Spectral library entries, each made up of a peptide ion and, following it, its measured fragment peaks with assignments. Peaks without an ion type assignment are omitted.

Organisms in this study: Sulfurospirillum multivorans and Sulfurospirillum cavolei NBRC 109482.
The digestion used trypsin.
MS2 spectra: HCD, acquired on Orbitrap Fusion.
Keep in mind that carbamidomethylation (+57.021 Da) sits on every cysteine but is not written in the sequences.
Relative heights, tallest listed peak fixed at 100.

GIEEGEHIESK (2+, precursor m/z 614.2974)
110.071,24 "imm(H)"
129.102,100 "y1-18"
130.086,27 "y1-17"
143.118,86 "a2"
147.113,48 "y1"
171.113,41 "b2"
234.145,25 "y2"
300.155,11 "b3"
520.238,26 "y9-18^2"
529.244,12 "y9^2"
799.396,33 "y7"
928.438,27 "y8"
1039.469,19 "y9-18"
1057.480,38 "y9"
ID confidence: 0.99